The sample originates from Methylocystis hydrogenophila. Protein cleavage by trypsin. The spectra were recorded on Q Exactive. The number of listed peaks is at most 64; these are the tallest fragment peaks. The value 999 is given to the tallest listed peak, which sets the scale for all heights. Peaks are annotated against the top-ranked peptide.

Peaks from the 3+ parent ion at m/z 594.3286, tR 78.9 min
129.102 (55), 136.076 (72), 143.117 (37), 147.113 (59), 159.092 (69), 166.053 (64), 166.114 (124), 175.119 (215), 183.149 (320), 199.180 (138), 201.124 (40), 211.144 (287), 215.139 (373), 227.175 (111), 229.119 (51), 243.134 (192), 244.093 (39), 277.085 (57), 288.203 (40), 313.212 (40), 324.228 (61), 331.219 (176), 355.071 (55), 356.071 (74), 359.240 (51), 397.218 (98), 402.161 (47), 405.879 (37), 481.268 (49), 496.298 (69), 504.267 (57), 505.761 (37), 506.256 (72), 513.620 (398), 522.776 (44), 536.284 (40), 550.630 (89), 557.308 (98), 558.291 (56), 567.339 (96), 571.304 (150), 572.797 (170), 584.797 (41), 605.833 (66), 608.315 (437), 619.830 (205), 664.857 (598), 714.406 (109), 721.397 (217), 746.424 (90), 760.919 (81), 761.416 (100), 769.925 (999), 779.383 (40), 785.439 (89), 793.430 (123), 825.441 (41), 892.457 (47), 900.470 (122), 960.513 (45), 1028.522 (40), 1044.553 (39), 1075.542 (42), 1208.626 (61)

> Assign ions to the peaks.
y1 +R (175.119), y2 +R (331.219), y2(2+) (166.114), y6 (793.430), y6(2+) (397.218), y8(2+) +VD (504.267), y9(2+) +H (572.797), y10(2+) +A (608.315), y11(2+) +I (664.857), y12(2+) +L (721.397), y12(3+) (481.268), y13(2+) +P (769.925), y13(3+) (513.620), b2 +IE (243.134), y2-18 (313.212), y13-18(2+) (760.919), y13-17(2+) (761.416), y14-18(2+) (825.441), a2 (215.139), int. PL-28 (183.149), int. LI-28 (199.180), int. LD-28 (201.124), int. PL (211.144), int. LI (227.175), int. LD (229.119), int. PLI (324.228), imm. Y (136.076)

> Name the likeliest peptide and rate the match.
IEPLIAHVDAYLDRR (very high)